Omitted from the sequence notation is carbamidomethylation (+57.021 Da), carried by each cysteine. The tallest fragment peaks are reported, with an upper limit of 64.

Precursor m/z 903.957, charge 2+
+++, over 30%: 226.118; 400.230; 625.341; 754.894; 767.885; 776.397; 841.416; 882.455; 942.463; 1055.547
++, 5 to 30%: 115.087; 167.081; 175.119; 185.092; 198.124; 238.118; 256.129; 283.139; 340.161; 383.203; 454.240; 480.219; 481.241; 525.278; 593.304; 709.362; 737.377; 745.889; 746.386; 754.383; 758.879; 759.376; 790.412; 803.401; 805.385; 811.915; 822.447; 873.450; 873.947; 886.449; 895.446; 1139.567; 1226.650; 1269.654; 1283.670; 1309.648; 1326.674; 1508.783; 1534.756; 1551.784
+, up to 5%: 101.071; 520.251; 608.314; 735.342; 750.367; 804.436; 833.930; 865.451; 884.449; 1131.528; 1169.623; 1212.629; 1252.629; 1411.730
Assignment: PSAPQGGR(+0.98)LTSEPQPQR, 99%
Formula: C75H123N25O27; Monoisotopic mass: 1805.9020 Da; Share of listed intensity explained: 62%; Bonds covered: 12 of 16; Source protein: Ras-related protein Rab-14 (RAB14, P61106); Residues: 194-210; Precursor neutral mass: 1805.899 Da; Order taken from the database: P1-S2, P4-Q5, P13-Q14, P15-Q16
Peak annotations:
101.071 Q immonium
167.081 b2-H2O
175.119 y1
185.092 b2
198.124 int(PQ-CO)
226.118 int(PQ)
238.118 b3-H2O
256.129 b3
283.139 int(PQG)
340.161 int(PQGG)
383.203 y3-NH3
400.230 y3
481.241 b5
520.251 b6-H2O
608.314 y5-NH3
625.341 y5
735.342 b8-NH3
754.383 y6
767.885 y14-NH3 2+
776.397 y14 2+
803.401 y15-NH3 2+
811.915 y15 2+
841.416 y7
865.451 b9
895.446 prec-NH3 2+
942.463 y8
1055.547 y9
1212.629 y10
1252.629 y11-NH3
1269.654 y11
1309.648 y12-NH3
1326.674 y12
1534.756 y14-NH3
1551.784 y14

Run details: The sample under study is from Homo sapiens. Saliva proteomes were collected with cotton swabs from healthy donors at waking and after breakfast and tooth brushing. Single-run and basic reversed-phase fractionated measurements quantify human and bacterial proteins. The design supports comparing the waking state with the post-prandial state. Conditions of this sample: material: saliva; clinical group: healthy; fraction: 6. Protease for the digest: trypsin. Fragmentation = HCD.